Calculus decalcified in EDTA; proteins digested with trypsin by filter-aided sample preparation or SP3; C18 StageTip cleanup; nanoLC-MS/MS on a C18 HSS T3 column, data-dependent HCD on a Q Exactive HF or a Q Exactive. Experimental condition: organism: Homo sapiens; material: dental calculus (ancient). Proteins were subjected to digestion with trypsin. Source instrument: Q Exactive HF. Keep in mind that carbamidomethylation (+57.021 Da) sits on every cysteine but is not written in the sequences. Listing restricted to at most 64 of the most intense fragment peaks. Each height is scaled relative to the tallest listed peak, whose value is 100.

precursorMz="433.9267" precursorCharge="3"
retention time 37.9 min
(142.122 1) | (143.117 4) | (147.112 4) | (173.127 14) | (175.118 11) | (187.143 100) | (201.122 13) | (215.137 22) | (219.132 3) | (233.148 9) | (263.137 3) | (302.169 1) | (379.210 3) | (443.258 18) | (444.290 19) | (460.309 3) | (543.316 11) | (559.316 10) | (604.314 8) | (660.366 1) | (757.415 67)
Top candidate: TISLKPTDGLVR (99%)
Modifications: none; Molecular formula: C57H102N16O18; Calculated monoisotopic mass: 1298.7558 Da; Precursor mass error: +1.9 ppm; Matched intensity: 89%; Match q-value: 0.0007; Order not shown by the fragments: T1-I2, G9-V11
Fragment ions:
- a2, 187.14
- y7, 757.42
- b2, 215.14
- y4, 444.29
- y8 2+, 443.26
- internal-IS-CO, 173.13
- internal-IS, 201.12
- y10 2+, 543.32
- y1, 175.12
- y5, 559.32
- y7 2+, 379.21
- b3, 302.17
- y6, 660.37